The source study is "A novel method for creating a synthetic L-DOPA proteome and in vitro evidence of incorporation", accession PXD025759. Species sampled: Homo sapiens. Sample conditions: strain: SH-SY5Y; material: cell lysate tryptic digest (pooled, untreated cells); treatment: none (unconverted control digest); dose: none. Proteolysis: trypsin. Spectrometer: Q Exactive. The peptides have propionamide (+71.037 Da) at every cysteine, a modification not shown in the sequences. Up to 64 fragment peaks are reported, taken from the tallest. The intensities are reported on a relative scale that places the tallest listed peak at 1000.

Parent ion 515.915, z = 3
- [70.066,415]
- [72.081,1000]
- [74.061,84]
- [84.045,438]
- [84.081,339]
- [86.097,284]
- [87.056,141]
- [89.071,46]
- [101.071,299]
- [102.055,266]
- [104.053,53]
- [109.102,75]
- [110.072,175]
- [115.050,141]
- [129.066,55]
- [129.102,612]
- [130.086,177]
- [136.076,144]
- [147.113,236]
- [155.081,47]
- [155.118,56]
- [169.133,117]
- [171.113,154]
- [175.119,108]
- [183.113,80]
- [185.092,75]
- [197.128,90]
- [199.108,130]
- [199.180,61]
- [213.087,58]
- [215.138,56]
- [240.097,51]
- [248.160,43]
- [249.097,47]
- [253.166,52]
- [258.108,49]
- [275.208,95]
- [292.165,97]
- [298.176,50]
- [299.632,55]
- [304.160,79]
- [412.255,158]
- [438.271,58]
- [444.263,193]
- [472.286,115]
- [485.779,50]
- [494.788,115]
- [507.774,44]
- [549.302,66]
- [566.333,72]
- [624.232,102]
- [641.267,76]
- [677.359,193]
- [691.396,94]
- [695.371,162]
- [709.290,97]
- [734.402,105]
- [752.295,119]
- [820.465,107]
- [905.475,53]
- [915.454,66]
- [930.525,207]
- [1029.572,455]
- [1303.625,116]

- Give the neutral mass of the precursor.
  1544.723 Da [(m/z − 1.00728) × 3].

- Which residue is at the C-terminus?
  Lysine, i.e. K.

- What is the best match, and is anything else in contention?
  [+43.0058]-AQHEDQVEQYKK
Est. probability: 85%

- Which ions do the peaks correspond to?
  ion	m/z
Imm-V	72.081
y1++	74.061
Imm-E-H2O	84.045
Imm-K-NH3	84.081
a1	87.056
Imm-Q	101.071
Imm-E	102.055
Imm-H	110.072
b1	115.050
y1-H2O	129.102
y1-NH3	130.086
Imm-Y	136.076
y1	147.113
y2	275.208
y3	438.271
y4-NH3	549.302
y4	566.333
b5	624.232
y5-H2O	677.359
y5	695.371
b6	752.295
y7-NH3	905.475
y10	1303.625

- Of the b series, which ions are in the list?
  b1, b5 and b6.

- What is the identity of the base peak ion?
  The signal at m/z 72.081 is annotated Imm-V: the immonium ion of valine.